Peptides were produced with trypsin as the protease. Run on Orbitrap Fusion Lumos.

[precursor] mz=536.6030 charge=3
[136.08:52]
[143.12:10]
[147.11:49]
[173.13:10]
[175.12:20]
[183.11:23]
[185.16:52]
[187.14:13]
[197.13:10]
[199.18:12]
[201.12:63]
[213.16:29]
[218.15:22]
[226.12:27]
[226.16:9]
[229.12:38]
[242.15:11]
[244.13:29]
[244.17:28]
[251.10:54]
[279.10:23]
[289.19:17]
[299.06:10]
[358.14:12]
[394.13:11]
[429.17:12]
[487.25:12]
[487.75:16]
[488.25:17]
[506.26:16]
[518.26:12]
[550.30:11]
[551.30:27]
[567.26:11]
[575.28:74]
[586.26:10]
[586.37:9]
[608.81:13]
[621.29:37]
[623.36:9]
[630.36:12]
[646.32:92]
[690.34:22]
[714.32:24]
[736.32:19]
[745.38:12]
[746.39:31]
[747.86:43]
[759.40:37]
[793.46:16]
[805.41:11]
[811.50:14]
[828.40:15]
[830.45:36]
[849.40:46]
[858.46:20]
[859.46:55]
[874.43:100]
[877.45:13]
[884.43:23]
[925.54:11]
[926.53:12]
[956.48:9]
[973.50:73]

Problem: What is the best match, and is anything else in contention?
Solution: {"IDYDKVDIAGNDAAK": 0.99}

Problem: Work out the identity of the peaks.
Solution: y(1) (147.11), y(2) (218.15), y(3) (289.19), y(5) (518.26), y(6) (575.28), y(7) (646.32), y(8) (759.40), y(9) (874.43), y(10) (973.50), y(10)^2+ (487.25), y(11)^2+ (551.30), y(12)^2+ (608.81), y(13)^2+ (690.34), y(14)^2+ (747.86), b(2) (229.12), b(7) (849.40), a(2) (201.12), IAG internal (242.15), DK internal (244.13), DY-CO internal (251.10), DY internal (279.10), AGND internal (358.14), YDKV internal (506.26), Y immonium (136.08)